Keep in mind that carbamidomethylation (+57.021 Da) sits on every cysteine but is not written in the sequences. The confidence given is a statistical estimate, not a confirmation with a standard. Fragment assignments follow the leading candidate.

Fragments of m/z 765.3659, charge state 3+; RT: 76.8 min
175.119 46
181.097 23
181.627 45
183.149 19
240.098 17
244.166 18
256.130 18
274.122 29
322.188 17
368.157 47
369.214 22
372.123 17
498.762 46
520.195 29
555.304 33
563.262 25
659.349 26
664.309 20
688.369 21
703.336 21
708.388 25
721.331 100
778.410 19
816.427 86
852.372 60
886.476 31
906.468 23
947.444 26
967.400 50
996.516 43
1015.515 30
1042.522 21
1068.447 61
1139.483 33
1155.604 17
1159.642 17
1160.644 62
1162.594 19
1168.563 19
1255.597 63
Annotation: 175.119 y1 +R | 563.262 y4 +MQE | 664.309 y5 +T | 721.331 y6 +G | 852.372 y7 +M | 967.400 y8 +D | 1068.447 y9 +T | 1139.483 y10 +A | 369.214 b4 | 688.369 b7 +VGY | 816.427 b8 +Q | 1042.522 b10 +PT(+27.99) | 1155.604 b11 +L | 183.149 a2 | 256.130 internal-PSA
Candidate: IPSAVGYQPT(+27.99)LATDMGTMQER
Est. probability: 85%
Modifications: formylation on T10
Elemental formula: C97H156N26O34S2
Calculated mass: 2293.0719 Da
Mass error: +1.7 ppm
Share of listed intensity explained: 45%
Cleavages seen: 12 of 20
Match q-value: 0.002
Residues the ladder does not order: I1-A4, V5-Y7, P9-T10, M18-E20

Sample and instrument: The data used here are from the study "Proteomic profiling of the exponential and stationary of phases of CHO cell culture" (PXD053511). The sample was taken from Cricetulus griseus. Recorded for this sample: strain: CHO-K1GS (non-antibody producing); material: cell pellet; medium: CD FortiCHO with 4 mM L-glutamine; treatment: cycloheximide before harvest; dose: 100 µg/ml for 5 min; time: 96 h (exponential phase). Proteins were cut into peptides with trypsin. Recorded with HCD fragmentation (instrument: Orbitrap Eclipse).